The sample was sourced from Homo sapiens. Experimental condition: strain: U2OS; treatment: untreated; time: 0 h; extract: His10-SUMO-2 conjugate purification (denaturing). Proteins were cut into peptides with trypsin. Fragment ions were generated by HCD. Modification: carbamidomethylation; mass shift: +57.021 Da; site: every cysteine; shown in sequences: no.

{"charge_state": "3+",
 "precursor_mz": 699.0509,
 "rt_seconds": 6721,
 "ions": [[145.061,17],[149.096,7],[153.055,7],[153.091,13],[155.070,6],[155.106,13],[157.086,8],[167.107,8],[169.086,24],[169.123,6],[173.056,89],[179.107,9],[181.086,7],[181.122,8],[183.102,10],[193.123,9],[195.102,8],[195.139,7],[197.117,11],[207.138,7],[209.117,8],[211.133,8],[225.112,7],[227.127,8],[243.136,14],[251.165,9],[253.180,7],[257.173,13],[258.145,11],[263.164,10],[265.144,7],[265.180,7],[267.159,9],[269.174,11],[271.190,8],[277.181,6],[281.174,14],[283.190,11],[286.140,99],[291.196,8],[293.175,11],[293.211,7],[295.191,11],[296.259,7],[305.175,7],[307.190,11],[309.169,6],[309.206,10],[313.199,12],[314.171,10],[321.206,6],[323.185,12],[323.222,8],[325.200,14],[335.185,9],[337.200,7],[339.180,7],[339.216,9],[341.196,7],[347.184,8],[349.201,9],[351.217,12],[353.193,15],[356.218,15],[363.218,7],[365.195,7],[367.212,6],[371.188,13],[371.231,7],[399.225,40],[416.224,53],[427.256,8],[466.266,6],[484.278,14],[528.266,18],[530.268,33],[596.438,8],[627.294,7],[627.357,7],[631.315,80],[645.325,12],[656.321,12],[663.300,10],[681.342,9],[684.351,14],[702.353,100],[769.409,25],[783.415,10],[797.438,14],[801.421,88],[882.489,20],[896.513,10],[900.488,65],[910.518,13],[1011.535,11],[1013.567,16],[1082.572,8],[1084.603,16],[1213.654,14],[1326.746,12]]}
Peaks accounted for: [(145.061, "a1"), (173.056, "b1"), (243.136, "internal LE"), (258.145, "a2"), (286.140, "b2"), (314.171, "internal LEA"), (356.218, "internal ILE"), (371.231, "a3"), (399.225, "b3"), (416.224, "y4"), (427.256, "internal LLEA"), (484.278, "internal ILEQ"), (528.266, "b4"), (530.268, "y5"), (631.315, "y6"), (656.321, "b5"), (702.353, "y7"), (769.409, "b6"), (783.415, "y8-H2O"), (801.421, "y8"), (882.489, "b7"), (900.488, "y9"), (1011.535, "b8"), (1013.567, "y10"), (1082.572, "b9"), (1084.603, "y11"), (1213.654, "y12"), (1326.746, "y13")]
Potential peptides: {"(+43.01)-EILEQLLEAIVVATNPSGR": "very strong, 99%"}
Elemental formula: C91H155N25O31 | Mass error: -0.6 ppm | Intensity explained: 57% | Bond coverage: 15 of 18 | Protein match: Protein polybromo-1 (PBRM1, Q86U86) | Protein positions: 184-202 | Protein's organism: Homo sapiens | Observed mass: 2094.131 Da